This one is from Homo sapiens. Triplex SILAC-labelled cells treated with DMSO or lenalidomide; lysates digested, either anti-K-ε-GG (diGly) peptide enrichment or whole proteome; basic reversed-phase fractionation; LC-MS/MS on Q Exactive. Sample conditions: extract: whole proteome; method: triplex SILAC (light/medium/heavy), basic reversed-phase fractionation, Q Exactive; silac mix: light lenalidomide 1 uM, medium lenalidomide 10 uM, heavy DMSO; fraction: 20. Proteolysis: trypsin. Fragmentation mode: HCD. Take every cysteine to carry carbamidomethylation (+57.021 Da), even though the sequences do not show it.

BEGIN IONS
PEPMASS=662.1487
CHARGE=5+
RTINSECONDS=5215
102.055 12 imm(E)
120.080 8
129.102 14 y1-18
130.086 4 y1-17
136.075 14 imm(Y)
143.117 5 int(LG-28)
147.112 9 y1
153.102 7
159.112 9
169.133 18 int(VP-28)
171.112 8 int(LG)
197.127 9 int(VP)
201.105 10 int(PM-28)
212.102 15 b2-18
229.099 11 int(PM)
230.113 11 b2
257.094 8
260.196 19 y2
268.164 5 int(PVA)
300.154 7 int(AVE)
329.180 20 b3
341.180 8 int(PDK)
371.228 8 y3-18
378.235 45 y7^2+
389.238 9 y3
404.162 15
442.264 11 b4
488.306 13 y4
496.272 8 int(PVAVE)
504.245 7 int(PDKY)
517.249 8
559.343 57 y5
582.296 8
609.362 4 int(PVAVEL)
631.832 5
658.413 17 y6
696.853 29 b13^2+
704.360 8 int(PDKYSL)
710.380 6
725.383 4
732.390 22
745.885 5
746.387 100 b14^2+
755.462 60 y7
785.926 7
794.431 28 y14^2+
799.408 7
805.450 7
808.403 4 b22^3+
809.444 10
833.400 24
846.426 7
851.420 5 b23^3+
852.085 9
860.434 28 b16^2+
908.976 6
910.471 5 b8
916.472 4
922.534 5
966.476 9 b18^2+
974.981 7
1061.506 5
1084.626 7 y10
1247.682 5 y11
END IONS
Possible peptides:
* (carb)-SVVLMSHLGRPDGVPMPDKYSLEPVAVELK [99%]
Modifications: carbamylation on the N-terminus; Chemical formula: C147H240N38O44S2; Error: -2.4 ppm; Share of listed intensity explained: 77%; Bonds covered: 18 of 29; Source protein: Phosphoglycerate kinase 1 (PGK1, P00558); Organism: Homo sapiens; Residues whose order the peaks leave open: S1-V2, M5-L8, G9-G13, P15-M16, P17-D18, S21-L22